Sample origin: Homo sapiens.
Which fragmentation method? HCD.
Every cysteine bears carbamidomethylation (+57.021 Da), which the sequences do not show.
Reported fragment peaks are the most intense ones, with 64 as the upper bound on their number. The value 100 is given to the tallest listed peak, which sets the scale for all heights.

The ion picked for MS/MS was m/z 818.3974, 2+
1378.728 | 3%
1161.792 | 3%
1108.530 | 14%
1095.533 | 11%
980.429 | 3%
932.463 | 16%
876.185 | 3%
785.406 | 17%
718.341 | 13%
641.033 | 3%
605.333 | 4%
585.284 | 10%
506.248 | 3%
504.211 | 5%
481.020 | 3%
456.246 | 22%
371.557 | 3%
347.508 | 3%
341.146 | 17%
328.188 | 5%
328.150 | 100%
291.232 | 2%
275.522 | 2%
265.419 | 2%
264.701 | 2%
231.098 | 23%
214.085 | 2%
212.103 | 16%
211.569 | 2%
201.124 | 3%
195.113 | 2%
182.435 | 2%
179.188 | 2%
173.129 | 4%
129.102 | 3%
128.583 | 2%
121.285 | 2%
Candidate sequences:
#1 LSPNEYFSLEKPPD	0.99
PTMs: none | Theoretical neutral mass: 1634.7828 Da | Mass error: -1.6 ppm | Explained intensity: 73% | Protein's organism: Homo sapiens | Neutral mass: 1634.780 Da | Residues the ladder does not order: L1-S2, P3-E5, Y6-F7, S8-L9, P13-D14
Identified fragments:
y2	231.098
y3	328.150
y4	456.246
y5	585.284
y7	785.406
y9	1095.533
y12++	718.341
b2	201.124
a2	173.129
PP internal	195.113
PN internal	212.103
PNE internal	341.146
PNEY internal	504.211